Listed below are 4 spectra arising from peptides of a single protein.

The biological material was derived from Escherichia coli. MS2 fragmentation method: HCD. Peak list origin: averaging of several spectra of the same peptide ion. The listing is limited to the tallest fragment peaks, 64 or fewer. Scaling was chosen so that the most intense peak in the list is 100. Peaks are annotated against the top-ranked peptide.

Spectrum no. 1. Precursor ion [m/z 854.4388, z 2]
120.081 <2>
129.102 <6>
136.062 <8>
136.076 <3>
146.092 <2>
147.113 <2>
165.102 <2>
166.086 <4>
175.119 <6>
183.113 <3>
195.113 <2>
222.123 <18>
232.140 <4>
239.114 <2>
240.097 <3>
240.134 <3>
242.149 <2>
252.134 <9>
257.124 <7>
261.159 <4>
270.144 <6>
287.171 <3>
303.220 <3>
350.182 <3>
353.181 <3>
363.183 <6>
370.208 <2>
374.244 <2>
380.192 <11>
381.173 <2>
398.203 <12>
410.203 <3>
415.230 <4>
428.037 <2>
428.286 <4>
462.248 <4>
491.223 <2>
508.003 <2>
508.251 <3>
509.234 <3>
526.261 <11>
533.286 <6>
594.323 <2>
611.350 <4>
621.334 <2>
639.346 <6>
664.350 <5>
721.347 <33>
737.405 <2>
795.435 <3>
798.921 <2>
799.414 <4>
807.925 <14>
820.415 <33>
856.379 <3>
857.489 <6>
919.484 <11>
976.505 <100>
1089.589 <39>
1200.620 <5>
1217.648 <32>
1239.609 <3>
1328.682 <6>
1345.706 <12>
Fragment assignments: 175.119 is y_1, 232.140 is y_2, 462.248 is y_4, 533.286 is y_5, 721.347 is y_7, 820.415 is y_8, 919.484 is y_9, 976.505 is y_10, 1089.589 is y_11, 1217.648 is y_12, 737.405 is y_14^2+, 491.223 is b_4, 1345.706 is b_13, 1200.620 is y_12-NH3, 242.149 is internal-QI, 257.124 is internal-QQ, 370.208 is internal-QQI
Proposed sequence: M(+15.99)SKQQIGVVGMAVMGR 99%

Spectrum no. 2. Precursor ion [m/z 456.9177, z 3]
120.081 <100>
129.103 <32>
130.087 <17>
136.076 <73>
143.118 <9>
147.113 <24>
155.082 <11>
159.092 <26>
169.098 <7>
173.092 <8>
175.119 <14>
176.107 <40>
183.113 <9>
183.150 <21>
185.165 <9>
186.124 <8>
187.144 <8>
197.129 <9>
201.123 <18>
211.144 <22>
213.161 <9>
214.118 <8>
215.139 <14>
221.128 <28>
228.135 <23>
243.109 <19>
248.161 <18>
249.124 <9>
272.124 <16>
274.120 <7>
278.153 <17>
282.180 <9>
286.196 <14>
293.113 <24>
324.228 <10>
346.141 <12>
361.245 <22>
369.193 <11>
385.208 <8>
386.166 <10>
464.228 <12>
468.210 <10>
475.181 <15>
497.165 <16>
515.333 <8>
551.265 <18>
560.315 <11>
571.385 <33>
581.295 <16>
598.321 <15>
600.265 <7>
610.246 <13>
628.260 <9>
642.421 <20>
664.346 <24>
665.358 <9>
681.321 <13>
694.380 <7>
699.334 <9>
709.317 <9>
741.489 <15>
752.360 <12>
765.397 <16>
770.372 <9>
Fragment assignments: 147.113 is y_1, 248.161 is y_2, 361.245 is y_3, 571.385 is y_5, 286.196 is y_5^2+, 642.421 is y_6, 741.489 is y_7, 628.260 is b_5, 129.103 is y_1-H2O, 130.087 is y_1-NH3, 346.141 is b_3-H2O, 497.165 is b_4-H2O, 610.246 is b_5-H2O, 709.317 is b_6-H2O, 173.092 is a_2, 600.265 is a_5, 282.180 is internal-API, 324.228 is internal-PIL, 136.076 is imm. Y
Proposed sequence: EAYELVAPILTK with a sodium ion in place of a proton (+21.982 Da); the site is not settled 99%

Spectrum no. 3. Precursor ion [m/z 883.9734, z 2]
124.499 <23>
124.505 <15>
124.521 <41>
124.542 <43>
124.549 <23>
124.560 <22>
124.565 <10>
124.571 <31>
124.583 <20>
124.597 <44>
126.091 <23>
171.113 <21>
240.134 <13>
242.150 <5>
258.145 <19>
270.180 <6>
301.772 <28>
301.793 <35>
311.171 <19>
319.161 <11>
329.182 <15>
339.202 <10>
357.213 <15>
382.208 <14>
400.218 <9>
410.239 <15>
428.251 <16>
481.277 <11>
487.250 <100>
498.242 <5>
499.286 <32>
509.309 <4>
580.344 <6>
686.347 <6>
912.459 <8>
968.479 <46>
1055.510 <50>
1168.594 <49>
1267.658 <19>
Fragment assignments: 319.161 is y_3, 487.250 is y_5, 686.347 is y_7, 968.479 is y_10, 1055.510 is y_11, 1168.594 is y_12, 1267.658 is y_13, 171.113 is b_2, 242.150 is b_3, 329.182 is b_4, 311.171 is b_4-H2O, 240.134 is internal-LSG-H2O, 258.145 is internal-LSG, 357.213 is internal-VLSG
Proposed sequence: VAASK(+43.01)VLSGPQAQPAGDK 99%

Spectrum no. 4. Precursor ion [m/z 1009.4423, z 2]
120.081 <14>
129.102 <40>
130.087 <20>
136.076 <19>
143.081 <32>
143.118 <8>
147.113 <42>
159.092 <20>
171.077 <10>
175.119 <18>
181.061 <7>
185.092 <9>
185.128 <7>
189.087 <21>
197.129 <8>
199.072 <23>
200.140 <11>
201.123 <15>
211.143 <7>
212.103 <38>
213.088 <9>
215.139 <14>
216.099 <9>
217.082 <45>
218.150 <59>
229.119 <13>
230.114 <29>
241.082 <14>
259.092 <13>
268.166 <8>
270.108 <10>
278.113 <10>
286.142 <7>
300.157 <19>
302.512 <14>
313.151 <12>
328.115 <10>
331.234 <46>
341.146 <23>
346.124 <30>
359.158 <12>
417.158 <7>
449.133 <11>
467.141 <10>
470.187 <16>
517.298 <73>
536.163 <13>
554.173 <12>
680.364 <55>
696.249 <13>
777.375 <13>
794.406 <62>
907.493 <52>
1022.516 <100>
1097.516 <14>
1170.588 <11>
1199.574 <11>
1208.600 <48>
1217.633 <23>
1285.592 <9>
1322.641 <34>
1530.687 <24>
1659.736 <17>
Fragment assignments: 147.113 is y_1, 218.150 is y_2, 331.234 is y_3, 517.298 is y_5, 680.364 is y_6, 794.406 is y_7, 907.493 is y_8, 1022.516 is y_9, 1208.600 is y_10, 1322.641 is y_11, 1530.687 is y_12, 1659.736 is y_13, 143.081 is b_2, 230.114 is b_3, 359.158 is b_4, 696.249 is b_6, 129.102 is y_1-H2O, 130.087 is y_1-NH3, 200.140 is y_2-H2O, 201.123 is y_2-NH3, 777.375 is y_7-NH3, 212.103 is b_3-H2O, 341.146 is b_4-H2O, 470.187 is b_5-H2O, 185.128 is internal-IA, 189.087 is internal-SE-CO, 199.072 is internal-SE-H2O, 217.082 is internal-SE, 229.119 is internal-DL, 241.082 is internal-EE-H2O, 259.092 is internal-EE, 278.113 is internal-NY, 300.157 is internal-GEI, 328.115 is internal-SEE-H2O, 346.124 is internal-SEE, 417.158 is internal-ASEE, 449.133 is internal-EEY(+44.99)-H2O, 467.141 is internal-EEY(+44.99), 554.173 is internal-SEEY(+44.99), 136.076 is imm. Y, 159.092 is imm. W
Proposed sequence: AASEEY(+44.99)NWDLNYGEIAK 99%

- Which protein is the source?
  6-phosphogluconate dehydrogenase, decarboxylating (gnd, P00350).

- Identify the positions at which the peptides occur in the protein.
  MSKQQIGVVGMAVMGR (1-16), EAYELVAPILTK (147-158), VAASKVLSGPQAQPAGDK (297-314), AASEEYNWDLNYGEIAK (342-358).

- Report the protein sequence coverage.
  13% of the sequence (63 out of 468 residues).